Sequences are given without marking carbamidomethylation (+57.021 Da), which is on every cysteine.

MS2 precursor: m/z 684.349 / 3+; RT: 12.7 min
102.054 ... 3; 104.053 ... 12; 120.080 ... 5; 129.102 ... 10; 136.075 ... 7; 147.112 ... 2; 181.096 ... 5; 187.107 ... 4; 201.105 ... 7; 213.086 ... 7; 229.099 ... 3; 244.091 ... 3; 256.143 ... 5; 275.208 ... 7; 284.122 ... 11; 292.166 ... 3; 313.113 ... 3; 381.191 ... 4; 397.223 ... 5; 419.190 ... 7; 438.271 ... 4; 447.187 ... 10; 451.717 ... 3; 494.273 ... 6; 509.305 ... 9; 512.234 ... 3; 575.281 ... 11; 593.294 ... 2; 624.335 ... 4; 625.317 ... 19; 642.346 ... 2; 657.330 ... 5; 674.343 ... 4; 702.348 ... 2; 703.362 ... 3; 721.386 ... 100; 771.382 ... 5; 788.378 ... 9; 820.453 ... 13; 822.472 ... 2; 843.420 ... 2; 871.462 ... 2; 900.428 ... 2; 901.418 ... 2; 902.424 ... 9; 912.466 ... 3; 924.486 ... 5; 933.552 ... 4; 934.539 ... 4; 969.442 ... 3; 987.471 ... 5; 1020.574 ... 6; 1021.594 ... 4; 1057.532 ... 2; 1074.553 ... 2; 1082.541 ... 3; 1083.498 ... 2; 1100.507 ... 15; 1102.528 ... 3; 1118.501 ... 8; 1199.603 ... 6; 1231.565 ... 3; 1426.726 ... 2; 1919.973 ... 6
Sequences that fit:
* MPPWIYNESLVPDAYKK: very strong, 99%
PTMs: none
Monoisotopic mass: 2050.0234 Da
Order not fixed by the main ion series: P3-W4
Annotation:
mz,ion
102.054,immonium E
104.053,immonium M
129.102,y1-18
136.075,immonium Y
147.112,y1
201.105,a2
213.086,PD internal
229.099,b2
244.091,NE internal
275.208,y2
284.122,PDA internal
292.166,YK internal
381.191,PPW internal
397.223,PWI internal
438.271,y3
447.187,PDAY internal
494.273,PPWI internal
509.305,y4
512.234,b4
575.281,PDAYK internal
624.335,y5
625.317,b5
721.386,y6
771.382,PPWIYN internal
788.378,b6
820.453,y7
902.424,b7
933.552,y8
1020.574,y9
1100.507,b9-18
1118.501,b9
1231.565,b10
1426.726,y12
1919.973,y16

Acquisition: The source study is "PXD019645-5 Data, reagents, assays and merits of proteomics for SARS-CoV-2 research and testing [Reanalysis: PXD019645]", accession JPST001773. The protease here was trypsin. The measurements were made on Orbitrap Fusion Lumos.